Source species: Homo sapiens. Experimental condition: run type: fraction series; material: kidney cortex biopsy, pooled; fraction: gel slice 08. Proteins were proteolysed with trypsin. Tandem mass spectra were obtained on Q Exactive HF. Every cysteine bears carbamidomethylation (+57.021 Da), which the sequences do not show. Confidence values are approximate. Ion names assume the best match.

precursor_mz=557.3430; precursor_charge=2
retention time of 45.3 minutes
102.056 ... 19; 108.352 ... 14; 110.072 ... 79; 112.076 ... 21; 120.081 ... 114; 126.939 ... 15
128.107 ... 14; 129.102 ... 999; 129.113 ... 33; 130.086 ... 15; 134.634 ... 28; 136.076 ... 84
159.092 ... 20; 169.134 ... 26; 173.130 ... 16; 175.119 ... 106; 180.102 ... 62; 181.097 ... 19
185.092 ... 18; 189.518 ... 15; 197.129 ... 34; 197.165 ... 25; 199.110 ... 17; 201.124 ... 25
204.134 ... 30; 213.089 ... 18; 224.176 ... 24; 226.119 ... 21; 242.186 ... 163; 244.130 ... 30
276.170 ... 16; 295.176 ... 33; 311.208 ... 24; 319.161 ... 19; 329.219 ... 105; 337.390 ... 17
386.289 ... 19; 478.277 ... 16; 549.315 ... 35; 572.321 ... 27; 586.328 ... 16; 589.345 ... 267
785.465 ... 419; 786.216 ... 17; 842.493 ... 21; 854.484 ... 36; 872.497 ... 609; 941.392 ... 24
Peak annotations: y1 +R = 175.12; y5 = 589.35; y5²⁺ = 295.18; y7 +PV = 785.47; y8 +S = 872.50; b2 +LK = 242.19; b3 +S = 329.22; y5-NH3 = 572.32; y8-H2O = 854.48; b2-H2O = 224.18; b3-H2O = 311.21; int(PV-CO) = 169.13; int(SP) = 185.09; int(PV) = 197.13; imm. F = 120.08; imm. R = 129.11
Match: LKSPVPFLGR
Match probability: 90%
Chemical formula: C53H88N14O12; Precursor mass error: +0.7 ppm; Matched intensity: 53%; Bonds covered: 4 of 9; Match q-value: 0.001; Protein's organism: Homo sapiens; Observed mass: 1112.671 Da